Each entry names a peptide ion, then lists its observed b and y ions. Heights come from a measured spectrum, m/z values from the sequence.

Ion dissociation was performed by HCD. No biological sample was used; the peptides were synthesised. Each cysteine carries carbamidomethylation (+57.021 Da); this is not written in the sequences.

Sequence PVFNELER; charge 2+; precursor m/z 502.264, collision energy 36
175.119 | 18 y1
197.128 | 32 b2
304.162 | 3 y2
344.197 | 3 b3
417.246 | 10 y3
546.288 | 8 y4
660.331 | 25 y5
807.400 | 100 y6
906.468 | 35 y7

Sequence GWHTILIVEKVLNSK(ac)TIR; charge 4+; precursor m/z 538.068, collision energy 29
175.119 | 13 y1
288.203 | 12 y2
323.698 | 8 y5^2
381.167 | 8 b3
389.251 | 82 y3
550.843 | 15 y9^2
595.299 | 32 b5
615.364 | 39 y10^2
646.388 | 30 y5
664.898 | 100 y11^2
708.383 | 71 b6
721.440 | 45 y12^2
760.431 | 29 y6
795.954 | 10 b14^2
821.467 | 14 b7
873.515 | 51 y7
920.535 | 10 b8
972.584 | 13 y8
1049.578 | 11 b9

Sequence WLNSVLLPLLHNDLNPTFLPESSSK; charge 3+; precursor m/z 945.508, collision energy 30
147.113 | 3 y1
234.145 | 3 y2
300.171 | 26 b2
321.177 | 4 y3
408.209 | 18 y4
501.246 | 3 b4
600.314 | 3 b5
634.304 | 100 y6
713.398 | 3 b6
747.388 | 29 y7
843.410 | 9 y15^2
894.457 | 11 y8
899.952 | 7 y16^2
995.504 | 4 y9
1005.021 | 54 y18^2
1061.563 | 17 y19^2
1092.557 | 50 y10
1118.105 | 12 y20^2
1167.639 | 4 y21^2
1206.600 | 8 y11
1211.155 | 4 y22^2
1268.176 | 12 y23^2
1319.684 | 4 y12
1324.718 | 6 y24^2
1434.711 | 4 y13
1548.754 | 4 y14

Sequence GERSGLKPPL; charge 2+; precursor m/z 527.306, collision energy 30
229.155 | 22 y2
326.207 | 87 y3
343.172 | 2 b3
364.706 | 2 b7^2
413.233 | 48 b8^2
434.274 | 2 y8^2
454.302 | 2 y4
461.759 | 10 b9^2
600.310 | 10 b6
728.405 | 100 b7
825.458 | 3 b8

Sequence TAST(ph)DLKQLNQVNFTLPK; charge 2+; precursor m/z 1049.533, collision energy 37
147.113 | 17 y1
244.166 | 100 y2
357.250 | 16 y3
458.297 | 7 y4
605.366 | 6 y5
719.409 | 12 y6
818.477 | 7 y7
1060.579 | 12 y9
1173.663 | 8 y10
1301.721 | 10 y11
1429.816 | 9 y12

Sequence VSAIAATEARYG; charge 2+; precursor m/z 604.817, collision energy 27
187.108 | 12 b2
239.103 | 6 y2
258.145 | 33 b3
371.229 | 18 b4
395.204 | 5 y3
442.266 | 10 b5
466.241 | 16 y4
476.248 | 3 y9^2
485.769 | 3 b10^2
511.767 | 1 y10^2
513.303 | 5 b6
595.283 | 15 y5
696.331 | 39 y6
767.368 | 61 y7
838.405 | 100 y8
951.489 | 16 y9
970.532 | 4 b10
1022.527 | 12 y10
1109.559 | 7 y11

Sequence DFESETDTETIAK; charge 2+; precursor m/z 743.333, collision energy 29
147.113 | 20 y1
218.150 | 29 y2
263.103 | 100 b2
331.234 | 10 y3
392.145 | 35 b3
432.282 | 20 y4
479.177 | 9 b4
561.324 | 7 y5
662.372 | 20 y6
777.399 | 26 y7
878.447 | 55 y8
925.342 | 3 b8
1007.489 | 28 y9
1094.521 | 80 y10
1223.564 | 28 y11

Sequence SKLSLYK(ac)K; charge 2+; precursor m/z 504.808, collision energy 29
147.113 | 10 y1
216.134 | 50 b2
317.218 | 18 y2
329.218 | 23 b3
416.250 | 3 b4
461.292 | 15 y7^2
480.282 | 19 y3
529.334 | 4 b5
593.366 | 15 y4
680.398 | 72 y5
793.482 | 100 y6
862.503 | 4 b7

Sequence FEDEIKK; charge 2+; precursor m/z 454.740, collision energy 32
147.113 | 19 y1
275.208 | 54 y2
277.118 | 22 b2
388.292 | 18 y3
392.145 | 11 b3
517.334 | 18 y4
521.188 | 12 b4
632.361 | 100 y5
761.404 | 95 y6

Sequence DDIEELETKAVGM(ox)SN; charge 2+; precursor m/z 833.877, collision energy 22
133.061 | 5 y1
220.093 | 55 y2
231.061 | 4 b2
344.145 | 22 b3
367.128 | 15 y3
424.150 | 100 y4
473.188 | 22 b4
523.218 | 31 y5
594.255 | 19 y6
602.230 | 41 b5
650.817 | 6 b12^2
662.308 | 7 y12^2
715.314 | 36 b6
718.851 | 4 y13^2
722.350 | 24 y7
724.335 | 13 b13^2
767.851 | 8 b14^2
823.398 | 47 y8
844.357 | 24 b7
945.405 | 16 b8
952.440 | 47 y9
1065.525 | 29 y10
1073.500 | 4 b9
1144.537 | 23 b10
1194.567 | 17 y11
1243.605 | 79 b11
1300.627 | 7 b12
1323.610 | 7 y12
1447.662 | 5 b13

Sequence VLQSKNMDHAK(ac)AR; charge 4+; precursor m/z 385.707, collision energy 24
175.119 | 2 y1
213.160 | 7 b2
244.153 | 1 y4^2
246.156 | 1 y2
312.682 | 11 y5^2
370.196 | 4 y6^2
400.536 | 7 y10^3
416.262 | 6 y3
435.716 | 5 y7^2
443.223 | 20 y11^3
480.917 | 100 y12^3
487.299 | 15 y4
492.738 | 13 y8^2
556.785 | 6 y9^2
600.301 | 46 y10^2
624.358 | 5 y5
664.330 | 6 y11^2
739.385 | 2 y6
870.425 | 1 y7
984.468 | 1 y8

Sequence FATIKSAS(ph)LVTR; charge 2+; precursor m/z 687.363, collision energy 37
175.119 | 39 y1
219.113 | 85 b2
276.167 | 19 y2
320.160 | 100 b3
375.235 | 12 y3
433.245 | 4 b4
471.244 | 9 y8^2
488.319 | 17 y4
648.372 | 5 b6
813.387 | 10 y7
941.482 | 13 y8

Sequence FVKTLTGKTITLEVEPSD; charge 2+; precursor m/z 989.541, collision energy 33
134.045 | 1 y1
221.077 | 26 y2
247.144 | 4 b2
318.130 | 100 y3
375.239 | 3 b3
447.172 | 4 y4
476.287 | 7 b4
545.337 | 1 b10^2
589.371 | 5 b5
595.861 | 2 b11^2
652.403 | 2 b12^2
690.419 | 5 b6
716.924 | 6 b13^2
747.440 | 2 b7
766.458 | 2 b14^2
830.980 | 1 b15^2
875.535 | 5 b8
976.583 | 4 b9
1089.667 | 5 b10
1190.714 | 3 b11
1303.798 | 4 b12
1432.841 | 6 b13
1531.909 | 5 b14
1660.952 | 10 b15